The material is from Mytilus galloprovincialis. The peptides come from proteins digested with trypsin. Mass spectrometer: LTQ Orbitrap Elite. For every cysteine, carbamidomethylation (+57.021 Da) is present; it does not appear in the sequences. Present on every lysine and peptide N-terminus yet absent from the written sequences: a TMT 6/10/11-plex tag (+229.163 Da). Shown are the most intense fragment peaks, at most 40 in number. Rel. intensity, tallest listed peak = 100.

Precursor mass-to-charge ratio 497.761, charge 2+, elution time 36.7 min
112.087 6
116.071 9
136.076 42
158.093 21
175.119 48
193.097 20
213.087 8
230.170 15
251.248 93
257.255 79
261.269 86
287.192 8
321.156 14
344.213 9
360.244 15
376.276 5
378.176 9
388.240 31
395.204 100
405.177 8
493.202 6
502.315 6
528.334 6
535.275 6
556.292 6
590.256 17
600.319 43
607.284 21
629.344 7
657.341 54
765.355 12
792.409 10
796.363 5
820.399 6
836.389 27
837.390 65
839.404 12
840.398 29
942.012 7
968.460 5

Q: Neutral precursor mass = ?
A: Applying (m/z − 1.00728) × 2 yields 993.507 Da.

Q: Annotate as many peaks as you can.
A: y1+ +R (175.119), y3+ +GY (395.204), y5+ +PD (607.284), b1+ +G (287.192), b2+ +T (388.240), b4+ +PD (600.319), b5+ +G (657.341), b6+ +Y (820.399), y1-NH3+ (158.093), y2-NH3+ (321.156), y3-NH3+ (378.176), y4-NH3+ (493.202), y5-NH3+ (590.256), a2+ (360.244), a5+ (629.344), a6+ (792.409), internal-PD (213.087), imm(R-NH3) (112.087), imm(Y) (136.076), tag ion (230.170)

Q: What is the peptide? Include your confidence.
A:
* GTPDGYR (confidence 0.90)

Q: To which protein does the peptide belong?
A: Catalase (MGAL_10B010952, A0A8B6BJ32), residues 200 to 206 (not unique: other genes encoding it, 3).